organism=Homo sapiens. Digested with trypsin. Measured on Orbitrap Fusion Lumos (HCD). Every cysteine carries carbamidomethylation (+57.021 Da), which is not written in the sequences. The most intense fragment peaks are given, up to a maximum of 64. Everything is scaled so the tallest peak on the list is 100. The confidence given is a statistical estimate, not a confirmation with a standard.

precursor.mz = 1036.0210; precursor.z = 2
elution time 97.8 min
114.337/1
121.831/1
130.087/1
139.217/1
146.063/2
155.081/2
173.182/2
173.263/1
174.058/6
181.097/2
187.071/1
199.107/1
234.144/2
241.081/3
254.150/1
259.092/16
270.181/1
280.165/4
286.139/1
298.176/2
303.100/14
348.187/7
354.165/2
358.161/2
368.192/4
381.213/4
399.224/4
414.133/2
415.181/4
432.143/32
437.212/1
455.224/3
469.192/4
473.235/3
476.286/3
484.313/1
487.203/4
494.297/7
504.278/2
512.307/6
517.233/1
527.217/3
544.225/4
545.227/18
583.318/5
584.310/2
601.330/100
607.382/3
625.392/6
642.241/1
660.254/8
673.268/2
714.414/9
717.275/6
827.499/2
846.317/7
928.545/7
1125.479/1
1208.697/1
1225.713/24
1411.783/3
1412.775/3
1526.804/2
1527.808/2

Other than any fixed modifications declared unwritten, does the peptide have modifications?
Yes. Present: acetylation on the N-terminus.

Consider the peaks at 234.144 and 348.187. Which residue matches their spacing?
Subtraction gives 114.043, which matches the residue mass of asparagine (N) (114.043).

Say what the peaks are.
y2 +SK	234.144
y3 +N	348.187
y5 +GV	504.278
y6 +P	601.330
y7 +I	714.414
y8 +L	827.499
y9 +T	928.545
y12 +PTV	1225.713
y14 +GE	1411.783
y15 +D	1526.804
b1 +(+42.01)-M	174.058
b2 +E	303.100
b3 +E	432.143
b4 +L	545.227
b5 +D	660.254
b6 +G	717.275
b7 +E	846.317
y1-NH3	130.087
y6-H2O	583.318
y12-NH3	1208.697
b3-H2O	414.133
b4-H2O	527.217
b5-H2O	642.241
b10-H2O	1125.479
a1	146.063
a4	517.233
internal-PG	155.081
internal-PT-H2O	181.097
internal-GE	187.071
internal-PT	199.107
internal-EE-H2O	241.081
internal-PGV	254.150
internal-EE	259.092
internal-PTV-H2O	280.165
internal-LDG	286.139
internal-PTV	298.176
internal-ELD	358.161
internal-PGVN	368.192
internal-PTVT	399.224
internal-ELDG	415.181
internal-PGVNS	455.224
internal-EELD	487.203
internal-PTVTL	512.307
internal-PTVTLI	625.392
y14 iso1	1412.775
y15 iso1	1527.808

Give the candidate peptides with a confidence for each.
(+42.01)-MEELDGEPTVTLIPGVNSK
Confidence: high, 99%

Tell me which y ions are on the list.
y2, y3, y5, y6, y7, y8, y9, y12, y14 and y15.